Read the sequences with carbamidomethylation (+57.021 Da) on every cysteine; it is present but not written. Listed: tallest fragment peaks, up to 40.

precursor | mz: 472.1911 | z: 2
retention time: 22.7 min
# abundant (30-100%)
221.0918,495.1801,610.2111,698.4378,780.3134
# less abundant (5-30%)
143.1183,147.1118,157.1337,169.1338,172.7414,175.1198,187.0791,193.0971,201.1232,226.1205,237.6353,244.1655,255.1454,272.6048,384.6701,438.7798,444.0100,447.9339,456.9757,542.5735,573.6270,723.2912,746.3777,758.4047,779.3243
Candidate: YGLN[+0.9840]CCR
Match confidence: confident
Other possibilities: none in contention
Mods: deamidation on N4 | Calculated mass: 942.3688 Da | Precursor mass error: -1.2 ppm | Matched intensity: 47% | Bonds covered: 5 of 6
Matched peaks:
- y1, 175.1198
- a2, 193.0971
- b2, 221.0918
- y3, 495.1801
- y4, 610.2111
- y5, 723.2912
- y6, 780.3134

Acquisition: The biological source of the sample is Arabidopsis thaliana. The study maps the protein interaction landscape of the plant SnRK1 kinase complex in Arabidopsis. This part holds affinity purification–mass spectrometry runs of GSrhino-tagged SnRK1 subunits and interactors, expressed in cell cultures or seedlings, with some experiments using DSP cross-linking or digitonin. enzyme=trypsin.